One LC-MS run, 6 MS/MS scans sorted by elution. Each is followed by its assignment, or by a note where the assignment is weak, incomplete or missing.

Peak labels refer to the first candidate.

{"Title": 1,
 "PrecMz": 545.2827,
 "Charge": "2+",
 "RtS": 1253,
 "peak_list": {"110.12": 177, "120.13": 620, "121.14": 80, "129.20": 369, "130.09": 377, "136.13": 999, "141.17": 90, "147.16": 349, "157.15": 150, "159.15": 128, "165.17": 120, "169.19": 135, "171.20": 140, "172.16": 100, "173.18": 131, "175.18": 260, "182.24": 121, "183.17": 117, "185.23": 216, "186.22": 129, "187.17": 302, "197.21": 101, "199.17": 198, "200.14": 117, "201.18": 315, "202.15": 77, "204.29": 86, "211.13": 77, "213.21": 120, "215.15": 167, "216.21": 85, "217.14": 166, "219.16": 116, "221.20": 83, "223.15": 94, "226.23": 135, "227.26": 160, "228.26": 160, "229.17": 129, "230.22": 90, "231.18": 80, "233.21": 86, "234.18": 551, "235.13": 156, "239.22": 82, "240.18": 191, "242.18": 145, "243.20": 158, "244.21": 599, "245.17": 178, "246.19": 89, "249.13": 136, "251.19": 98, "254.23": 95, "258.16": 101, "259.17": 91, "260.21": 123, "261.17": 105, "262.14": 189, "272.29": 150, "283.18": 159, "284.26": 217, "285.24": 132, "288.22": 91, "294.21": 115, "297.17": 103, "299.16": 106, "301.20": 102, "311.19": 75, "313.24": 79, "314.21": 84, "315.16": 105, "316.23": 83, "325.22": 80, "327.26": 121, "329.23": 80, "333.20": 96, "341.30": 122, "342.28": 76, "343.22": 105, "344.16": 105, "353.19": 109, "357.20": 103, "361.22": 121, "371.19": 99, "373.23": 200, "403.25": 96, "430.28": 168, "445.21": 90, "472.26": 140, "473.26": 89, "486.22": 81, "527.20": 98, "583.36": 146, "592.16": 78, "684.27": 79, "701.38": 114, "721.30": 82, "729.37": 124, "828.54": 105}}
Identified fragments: 120.13 [immonium F]; 129.20 [y1-H2O]; 130.09 [y1-NH3]; 147.16 [y1]; 226.23 [y2-H2O]; 234.18 [a2]; 244.21 [y2]; 262.14 [b2]; 333.20 [a3]; 343.22 [b3-H2O]; 344.16 [b3-NH3]; 357.20 [y3]; 361.22 [b3]; 729.37 [y6]; 828.54 [y7]
Likeliest peptide: NFVDEQIPK
How sure: almost certain
Precursor error: +0.6 ppm
Termini: one end was not made by the enzyme

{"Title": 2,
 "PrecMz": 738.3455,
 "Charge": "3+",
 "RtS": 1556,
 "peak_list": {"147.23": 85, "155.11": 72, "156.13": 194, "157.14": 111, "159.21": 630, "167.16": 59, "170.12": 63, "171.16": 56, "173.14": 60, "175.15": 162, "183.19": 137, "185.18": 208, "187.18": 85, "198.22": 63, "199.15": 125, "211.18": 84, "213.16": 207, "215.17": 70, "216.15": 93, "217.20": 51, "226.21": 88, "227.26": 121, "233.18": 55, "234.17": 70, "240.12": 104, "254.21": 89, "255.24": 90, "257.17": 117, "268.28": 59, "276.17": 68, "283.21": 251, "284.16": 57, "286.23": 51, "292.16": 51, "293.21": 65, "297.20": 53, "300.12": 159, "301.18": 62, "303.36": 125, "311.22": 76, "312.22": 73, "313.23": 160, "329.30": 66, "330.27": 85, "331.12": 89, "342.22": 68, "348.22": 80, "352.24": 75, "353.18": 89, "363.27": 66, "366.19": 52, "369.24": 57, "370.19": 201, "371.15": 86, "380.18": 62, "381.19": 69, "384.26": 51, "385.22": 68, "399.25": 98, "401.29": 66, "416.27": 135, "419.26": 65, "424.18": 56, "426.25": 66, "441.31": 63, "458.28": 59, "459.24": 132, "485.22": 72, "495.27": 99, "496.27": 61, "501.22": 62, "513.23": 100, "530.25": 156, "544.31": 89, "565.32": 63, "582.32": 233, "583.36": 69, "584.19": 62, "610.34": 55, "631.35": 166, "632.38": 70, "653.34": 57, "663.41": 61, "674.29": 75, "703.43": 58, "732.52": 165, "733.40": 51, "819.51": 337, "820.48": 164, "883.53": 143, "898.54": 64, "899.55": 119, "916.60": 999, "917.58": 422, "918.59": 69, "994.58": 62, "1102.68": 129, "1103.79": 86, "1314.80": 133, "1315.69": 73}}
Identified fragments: 159.21 [immonium W]; 175.15 [y1]; 185.18 [b2-H2O]; 286.23 [y2-NH3]; 303.36 [y2]; 313.23 [b3-H2O]; 331.12 [b3]; 399.25 [y3-NH3]; 416.27 [y3]; 459.24 [b4]; 513.23 [b5-NH3]; 530.25 [b5]; 544.31 [y4]; 610.34 [b6-NH3]; 631.35 [y5]; 632.38 [y5 M+1]; 732.52 [y6]; 733.40 [y6 M+1]; 819.51 [y7]; 820.48 [y7 M+1]; 898.54 [y8-H2O]; 916.60 [y8]; 917.58 [y8 M+1]; 1102.68 [y9]; 1103.79 [y9 M+1]; 1314.80 [y11]; 1315.69 [y11 M+1]
Likeliest peptide: N(+0.98)SQQAPGQSPDWPSTSQIQR
How sure: more likely than not
Runners-up: NSQQ(+0.98)APGQSPDWPSTSQIQR (less likely); NSQ(+0.98)QAPGQSPDWPSTSQIQR (less likely)
The peaks do not settle the modification site.

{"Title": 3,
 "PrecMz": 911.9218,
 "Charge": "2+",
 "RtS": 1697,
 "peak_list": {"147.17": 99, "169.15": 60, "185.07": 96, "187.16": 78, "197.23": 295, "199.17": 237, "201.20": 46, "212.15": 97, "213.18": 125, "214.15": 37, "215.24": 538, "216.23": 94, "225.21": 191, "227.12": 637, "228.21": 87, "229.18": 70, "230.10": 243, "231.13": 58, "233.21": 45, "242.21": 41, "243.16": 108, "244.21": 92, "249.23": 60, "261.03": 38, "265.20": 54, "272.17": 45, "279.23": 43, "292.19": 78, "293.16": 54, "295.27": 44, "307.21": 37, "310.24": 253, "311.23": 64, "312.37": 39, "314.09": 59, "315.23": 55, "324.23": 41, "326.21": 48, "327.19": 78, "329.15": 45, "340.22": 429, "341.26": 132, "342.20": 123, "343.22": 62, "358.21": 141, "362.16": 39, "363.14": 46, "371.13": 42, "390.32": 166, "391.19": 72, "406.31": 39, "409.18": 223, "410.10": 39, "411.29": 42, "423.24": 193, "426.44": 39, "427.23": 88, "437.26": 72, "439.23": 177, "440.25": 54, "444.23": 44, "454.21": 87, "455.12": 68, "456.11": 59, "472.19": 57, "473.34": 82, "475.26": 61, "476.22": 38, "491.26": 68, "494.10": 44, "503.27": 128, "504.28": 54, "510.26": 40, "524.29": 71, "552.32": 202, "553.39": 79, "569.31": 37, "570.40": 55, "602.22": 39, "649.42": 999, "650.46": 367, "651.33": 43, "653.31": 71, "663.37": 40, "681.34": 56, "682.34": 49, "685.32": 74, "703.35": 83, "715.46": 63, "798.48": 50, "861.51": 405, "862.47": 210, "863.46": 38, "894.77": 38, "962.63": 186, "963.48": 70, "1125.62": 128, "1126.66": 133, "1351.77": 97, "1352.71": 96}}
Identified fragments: 147.17 [y1]; 215.24 [a2]; 225.21 [b2-H2O]; 243.16 [b2]; 292.19 [y2-H2O]; 310.24 [y2]; 340.22 [b3-H2O]; 358.21 [b3]; 406.31 [y3-NH3]; 423.24 [y3]; 444.23 [a4]; 454.21 [b4-H2O]; 472.19 [b4]; 552.32 [y4 or b5-NH3]; 569.31 [b5]; 649.42 [y5]; 650.46 [y5 M+1]; 681.34 [b6-NH3]; 861.51 [y7]; 862.47 [y7 M+1]; 962.63 [y8]; 963.48 [y8 M+1]; 1125.62 [y9]; 1351.77 [y11]; 1352.71 [y11 M+1]
Likeliest peptide: EIDNPEYTPDPELYK
How sure: almost certain
Precursor error: -1.0 ppm
Termini: one end was not made by the enzyme

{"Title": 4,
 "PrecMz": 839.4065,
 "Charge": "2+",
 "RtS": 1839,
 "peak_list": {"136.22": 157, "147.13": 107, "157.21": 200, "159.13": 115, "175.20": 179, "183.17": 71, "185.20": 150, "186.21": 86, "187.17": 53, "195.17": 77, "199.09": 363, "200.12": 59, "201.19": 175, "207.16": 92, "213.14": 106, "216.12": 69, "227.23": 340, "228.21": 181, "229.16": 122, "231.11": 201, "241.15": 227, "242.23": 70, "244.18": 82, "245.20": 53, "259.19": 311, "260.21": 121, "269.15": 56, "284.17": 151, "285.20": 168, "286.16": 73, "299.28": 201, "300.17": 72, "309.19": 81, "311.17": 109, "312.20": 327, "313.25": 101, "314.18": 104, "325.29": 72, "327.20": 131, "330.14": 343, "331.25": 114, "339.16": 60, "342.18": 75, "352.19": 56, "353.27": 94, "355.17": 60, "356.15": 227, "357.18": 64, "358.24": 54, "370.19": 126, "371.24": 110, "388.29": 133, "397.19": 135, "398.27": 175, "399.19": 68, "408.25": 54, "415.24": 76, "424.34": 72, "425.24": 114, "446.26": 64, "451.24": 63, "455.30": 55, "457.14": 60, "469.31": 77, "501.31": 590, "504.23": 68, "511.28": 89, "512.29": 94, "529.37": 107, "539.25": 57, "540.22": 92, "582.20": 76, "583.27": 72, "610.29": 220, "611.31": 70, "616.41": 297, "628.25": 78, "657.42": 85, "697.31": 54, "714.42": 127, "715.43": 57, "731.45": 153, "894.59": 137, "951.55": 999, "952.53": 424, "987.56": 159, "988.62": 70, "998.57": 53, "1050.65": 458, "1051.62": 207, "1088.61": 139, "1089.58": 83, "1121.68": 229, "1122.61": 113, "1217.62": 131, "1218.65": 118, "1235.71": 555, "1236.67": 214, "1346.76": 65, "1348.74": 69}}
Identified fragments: 136.22 [immonium Y]; 157.21 [y1-H2O]; 175.20 [y1]; 231.11 [a2]; 241.15 [b2-H2O]; 259.19 [b2]; 312.20 [b3-H2O]; 330.14 [b3]; 331.25 [y3]; 388.29 [y4]; 415.24 [a4]; 425.24 [b4-H2O]; 501.31 [y5]; 529.37 [a5]; 539.25 [b5-H2O]; 540.22 [b5-NH3]; 610.29 [b6-H2O]; 616.41 [y6]; 628.25 [b6]; 714.42 [y7-NH3]; 715.43 [y7-NH3 M+1]; 731.45 [y7]; 894.59 [y8]; 951.55 [y9]; 952.53 [y9 M+1]; 1050.65 [y10]; 1051.62 [y10 M+1]; 1121.68 [y11]; 1122.61 [y11 M+1]; 1217.62 [y12-H2O]; 1235.71 [y12]; 1236.67 [y12 M+1]; 1348.74 [y13]
Likeliest peptide: EEALNAVGYDDIGGVR
How sure: almost certain
Precursor error: -1.3 ppm
Termini: one end was not made by the enzyme

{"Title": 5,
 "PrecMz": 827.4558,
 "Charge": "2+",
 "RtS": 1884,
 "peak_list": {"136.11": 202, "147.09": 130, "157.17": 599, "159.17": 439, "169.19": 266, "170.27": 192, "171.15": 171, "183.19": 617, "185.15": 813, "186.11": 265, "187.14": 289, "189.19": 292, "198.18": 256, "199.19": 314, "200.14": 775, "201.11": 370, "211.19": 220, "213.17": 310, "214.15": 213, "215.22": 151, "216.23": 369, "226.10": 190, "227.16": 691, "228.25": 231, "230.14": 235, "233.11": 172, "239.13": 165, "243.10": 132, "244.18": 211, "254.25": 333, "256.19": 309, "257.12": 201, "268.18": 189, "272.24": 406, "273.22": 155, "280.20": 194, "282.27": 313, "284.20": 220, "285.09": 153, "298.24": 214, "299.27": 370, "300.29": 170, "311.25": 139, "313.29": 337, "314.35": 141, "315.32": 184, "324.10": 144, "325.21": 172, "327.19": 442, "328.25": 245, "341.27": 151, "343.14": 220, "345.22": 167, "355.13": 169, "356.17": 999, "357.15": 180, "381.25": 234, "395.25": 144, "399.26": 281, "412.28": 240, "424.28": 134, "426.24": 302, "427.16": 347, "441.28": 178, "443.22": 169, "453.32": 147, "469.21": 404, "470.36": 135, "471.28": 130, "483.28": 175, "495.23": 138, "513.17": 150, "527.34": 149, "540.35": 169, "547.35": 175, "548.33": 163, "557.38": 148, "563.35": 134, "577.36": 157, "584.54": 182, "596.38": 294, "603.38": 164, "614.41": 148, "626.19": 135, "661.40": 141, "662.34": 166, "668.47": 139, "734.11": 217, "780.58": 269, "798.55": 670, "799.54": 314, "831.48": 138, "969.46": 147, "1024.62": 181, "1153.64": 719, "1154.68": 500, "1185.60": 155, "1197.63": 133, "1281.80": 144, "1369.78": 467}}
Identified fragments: 157.17 [a2]; 185.15 [b2]; 189.19 [y2]; 244.18 [a3]; 254.25 [b3-H2O]; 272.24 [b3]; 299.27 [y3-H2O]; 483.28 [y5-H2O]; 596.38 [b6]; 780.58 [b8-H2O]; 798.55 [b8]; 799.54 [b8 M+1]; 1024.62 [b10]; 1153.64 [b11]; 1154.68 [b11 M+1]
Likeliest peptide: ALSKPVTTPEEIAQVA
How sure: more likely than not

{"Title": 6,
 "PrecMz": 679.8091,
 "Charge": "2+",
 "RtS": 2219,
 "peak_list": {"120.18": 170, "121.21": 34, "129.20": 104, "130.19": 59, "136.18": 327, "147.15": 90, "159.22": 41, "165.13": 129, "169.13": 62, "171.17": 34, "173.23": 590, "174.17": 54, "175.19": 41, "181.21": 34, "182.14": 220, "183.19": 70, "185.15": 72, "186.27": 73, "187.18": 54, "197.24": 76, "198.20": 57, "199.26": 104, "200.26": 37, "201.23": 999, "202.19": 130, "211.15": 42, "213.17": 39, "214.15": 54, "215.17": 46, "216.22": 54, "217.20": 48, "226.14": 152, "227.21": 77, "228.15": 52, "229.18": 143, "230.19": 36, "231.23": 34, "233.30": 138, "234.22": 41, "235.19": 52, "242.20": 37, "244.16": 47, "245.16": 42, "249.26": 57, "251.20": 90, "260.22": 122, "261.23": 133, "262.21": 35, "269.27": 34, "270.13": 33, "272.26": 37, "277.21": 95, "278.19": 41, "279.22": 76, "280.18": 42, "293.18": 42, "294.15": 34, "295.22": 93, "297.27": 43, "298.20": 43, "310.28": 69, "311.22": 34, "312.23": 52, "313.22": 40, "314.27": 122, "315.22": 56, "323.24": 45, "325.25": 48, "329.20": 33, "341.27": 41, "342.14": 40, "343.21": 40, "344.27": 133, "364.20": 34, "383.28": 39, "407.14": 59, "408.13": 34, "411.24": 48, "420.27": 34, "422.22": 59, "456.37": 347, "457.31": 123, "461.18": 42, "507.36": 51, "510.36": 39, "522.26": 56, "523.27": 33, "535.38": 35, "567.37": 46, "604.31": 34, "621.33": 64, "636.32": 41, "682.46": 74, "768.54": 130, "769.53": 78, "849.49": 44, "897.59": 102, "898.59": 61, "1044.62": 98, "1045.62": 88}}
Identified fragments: 136.18 [immonium Y]; 165.13 [y1-NH3]; 182.14 [y1]; 201.23 [a2]; 211.15 [b2-H2O]; 229.18 [b2]; 277.21 [y2-H2O]; 295.22 [y2]; 344.27 [b3]; 364.20 [y3-H2O]; 507.36 [b4]; 510.36 [y4]; 636.32 [b5]; 849.49 [b7]
Likeliest peptide: DIDYENVQSLY
How sure: more likely than not

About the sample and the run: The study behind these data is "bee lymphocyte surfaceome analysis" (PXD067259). In terms of species, the sample is from Apis mellifera. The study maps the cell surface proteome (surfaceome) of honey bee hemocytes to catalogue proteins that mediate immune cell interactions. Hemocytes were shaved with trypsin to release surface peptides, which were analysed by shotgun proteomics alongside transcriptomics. Hemolymph hemocytes pelleted, washed with EDTA-DPBS or EDTA-ABC, cell-surface shaving with trypsin 1 h at 37°C, supernatant further digested 16 h, Omix tip cleanup; nano LC (uPAC column) on Orbitrap Exploris 240, 60 min DDA shotgun. Sample conditions: material: hemocytes; extract: cell-surface tryptic shaving peptides. The peptides result from digestion with trypsin. Recorded with HCD fragmentation (instrument: Orbitrap Exploris 240). Fragment tolerance: 0.5 m/z.